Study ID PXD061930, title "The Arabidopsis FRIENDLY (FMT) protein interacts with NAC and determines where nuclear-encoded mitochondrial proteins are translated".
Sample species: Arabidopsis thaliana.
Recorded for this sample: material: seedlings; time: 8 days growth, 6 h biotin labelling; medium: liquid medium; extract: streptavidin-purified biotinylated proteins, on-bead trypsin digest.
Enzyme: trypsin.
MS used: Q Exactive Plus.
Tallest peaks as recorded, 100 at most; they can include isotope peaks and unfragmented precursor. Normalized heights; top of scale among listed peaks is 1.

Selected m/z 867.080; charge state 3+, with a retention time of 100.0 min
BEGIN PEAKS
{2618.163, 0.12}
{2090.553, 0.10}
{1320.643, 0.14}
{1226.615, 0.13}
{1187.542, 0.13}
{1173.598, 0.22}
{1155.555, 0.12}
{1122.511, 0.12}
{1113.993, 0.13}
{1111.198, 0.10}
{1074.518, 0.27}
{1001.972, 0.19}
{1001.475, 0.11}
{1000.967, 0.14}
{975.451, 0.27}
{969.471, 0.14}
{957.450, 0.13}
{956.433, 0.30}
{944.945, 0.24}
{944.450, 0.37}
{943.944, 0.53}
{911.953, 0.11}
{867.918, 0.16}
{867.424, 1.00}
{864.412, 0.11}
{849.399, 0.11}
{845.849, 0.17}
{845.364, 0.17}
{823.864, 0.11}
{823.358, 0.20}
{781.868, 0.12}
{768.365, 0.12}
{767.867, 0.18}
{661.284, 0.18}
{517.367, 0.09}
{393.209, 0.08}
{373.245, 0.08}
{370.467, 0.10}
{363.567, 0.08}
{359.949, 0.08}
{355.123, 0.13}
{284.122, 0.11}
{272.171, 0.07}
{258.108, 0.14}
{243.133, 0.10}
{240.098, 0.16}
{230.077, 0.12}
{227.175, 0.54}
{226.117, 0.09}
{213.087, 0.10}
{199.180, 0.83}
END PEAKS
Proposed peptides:
* LLEQDNPDLGYDAAKGEYVDM(ox)VK (confidence 90%)
Theoretical neutral mass: 2598.2159 Da
Bond coverage: 7 of 22
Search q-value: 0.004
Observed mass: 2598.218 Da
Order taken from the database: Q4-D5, P7-D12, A14-K15, G16-K23
Assignments: 956.433 = y8 | 1155.555 = y10 | 1226.615 = y11 | 943.944 = y17++ | 1000.967 = y18++ | 1122.511 = y20++ | 227.175 = b2 | 1113.993 = y20-NH3++ | 199.180 = a2 | 258.108 = internal-DAA | 661.284 = internal-PDLGYD | 944.450 = y17++ 13C | 944.945 = y17++ 13C2 | 1001.475 = y18++ 13C | 1001.972 = y18++ 13C2